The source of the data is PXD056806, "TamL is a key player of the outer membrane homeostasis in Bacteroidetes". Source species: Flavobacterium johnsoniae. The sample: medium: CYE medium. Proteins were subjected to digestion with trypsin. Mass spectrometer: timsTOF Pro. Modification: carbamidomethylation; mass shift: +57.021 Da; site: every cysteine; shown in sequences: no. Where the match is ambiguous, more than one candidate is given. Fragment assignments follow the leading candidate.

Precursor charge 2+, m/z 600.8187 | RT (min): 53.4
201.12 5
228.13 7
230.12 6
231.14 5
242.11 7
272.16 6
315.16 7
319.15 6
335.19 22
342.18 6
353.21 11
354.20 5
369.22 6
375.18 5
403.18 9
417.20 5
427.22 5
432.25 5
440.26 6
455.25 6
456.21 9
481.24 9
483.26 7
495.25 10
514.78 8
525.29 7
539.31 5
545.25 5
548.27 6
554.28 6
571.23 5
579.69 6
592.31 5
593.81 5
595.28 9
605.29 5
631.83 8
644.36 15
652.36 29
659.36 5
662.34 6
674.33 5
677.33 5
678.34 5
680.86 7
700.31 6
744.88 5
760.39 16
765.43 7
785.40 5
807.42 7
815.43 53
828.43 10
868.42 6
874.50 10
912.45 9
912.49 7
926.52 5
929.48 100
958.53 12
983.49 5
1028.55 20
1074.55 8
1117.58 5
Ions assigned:
* 201.12 = internal TV
* 272.16 = b3
* 315.16 = internal TVN
* 335.19 = y3
* 481.24 = internal YGIF
* 514.78 = y9++
* 592.31 = prec-NH3++
* 652.36 = y6
* 815.43 = y7
* 912.45 = y8-NH3
* 929.48 = y8
* 1028.55 = y9
Leading candidate: ATVNYGIFTSK [tentative, 50%]; alternatively ATVNYGLFTSK [tentative, 50%]
Mass alone cannot separate the I and L versions.
Measured neutral mass: 1199.623 Da